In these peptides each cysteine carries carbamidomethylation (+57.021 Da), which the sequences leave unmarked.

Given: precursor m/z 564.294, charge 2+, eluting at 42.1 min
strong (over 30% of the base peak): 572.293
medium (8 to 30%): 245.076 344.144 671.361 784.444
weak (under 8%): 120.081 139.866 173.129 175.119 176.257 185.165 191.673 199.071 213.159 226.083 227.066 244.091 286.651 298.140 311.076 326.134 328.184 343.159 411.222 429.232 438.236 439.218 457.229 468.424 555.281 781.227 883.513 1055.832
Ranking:
  Q(deam)DVLVPWNR, 0.99
Mods: deamidation on Q1
Molecular formula: C51H78N14O15
Theoretical neutral mass: 1126.5771 Da
Cleavages seen: 5 of 8
Protein match: Probable tRNA methyltransferase 9B (TRMT9B, Q9P272)
Residues: 154-162
Protein's organism: Homo sapiens
Peak labels: [(572.293, "y_4+"), (671.361, "y_5+"), (784.444, "y_6+"), (344.144, "b_3+"), (245.076, "b_2+"), (326.134, "b_3-H2O+"), (439.218, "b_4-H2O+"), (457.229, "b_4+"), (213.159, "internal-VL"), (883.513, "y_7+"), (227.066, "b_2-H2O+"), (286.651, "y_4++"), (175.119, "y_1+"), (429.232, "a_4+"), (185.165, "internal-VL-CO"), (328.184, "internal-DVL")]

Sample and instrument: Taxonomy: Homo sapiens. Protease for the digest: trypsin. The method of fragmentation was HCD.